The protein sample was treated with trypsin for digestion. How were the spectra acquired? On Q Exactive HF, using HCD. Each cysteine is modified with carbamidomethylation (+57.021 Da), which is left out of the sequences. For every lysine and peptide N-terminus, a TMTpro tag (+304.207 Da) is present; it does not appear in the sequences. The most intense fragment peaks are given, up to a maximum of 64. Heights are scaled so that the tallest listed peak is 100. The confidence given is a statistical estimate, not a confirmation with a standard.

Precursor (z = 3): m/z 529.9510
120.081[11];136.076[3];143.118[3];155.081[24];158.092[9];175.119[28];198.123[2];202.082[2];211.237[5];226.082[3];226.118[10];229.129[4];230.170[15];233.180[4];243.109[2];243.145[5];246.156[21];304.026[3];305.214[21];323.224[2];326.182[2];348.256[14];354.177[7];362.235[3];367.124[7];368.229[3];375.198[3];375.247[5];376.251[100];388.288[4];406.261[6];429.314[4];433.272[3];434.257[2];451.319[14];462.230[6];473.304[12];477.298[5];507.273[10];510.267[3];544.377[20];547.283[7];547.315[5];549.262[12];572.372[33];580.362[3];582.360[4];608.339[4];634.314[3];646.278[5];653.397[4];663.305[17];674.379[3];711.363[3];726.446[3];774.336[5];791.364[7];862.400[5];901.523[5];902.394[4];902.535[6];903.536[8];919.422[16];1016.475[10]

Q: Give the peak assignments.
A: 175.12 -> y1 +R | 246.16 -> y2 +A | 375.20 -> y3 +E | 462.23 -> y4 +S | 549.26 -> y5 +S | 663.31 -> y6 +N | 791.36 -> y7 +Q | 862.40 -> y8 +A | 919.42 -> y9 +G | 1016.48 -> y10 +P | 376.25 -> b1 +A | 473.30 -> b2 +P | 572.37 -> b3 +V | 726.45 -> b5 +PG | 158.09 -> y1-NH3 | 229.13 -> y2-NH3 | 646.28 -> y6-NH3 | 774.34 -> y7-NH3 | 902.39 -> y9-NH3 | 348.26 -> a1 | 544.38 -> a3 | 155.08 -> int. PG | 202.08 -> int. NS | 226.12 -> int. PGA | 243.11 -> int. QN | 354.18 -> int. PGAQ | 305.21 -> intact tag

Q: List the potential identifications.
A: APVPGAQNSSEAR
Estimated confidence: confident
Not ruled out: nothing close

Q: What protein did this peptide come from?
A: Stomatin-like protein 2, mitochondrial (Stoml2, Q4FZT0), residues 322 to 334.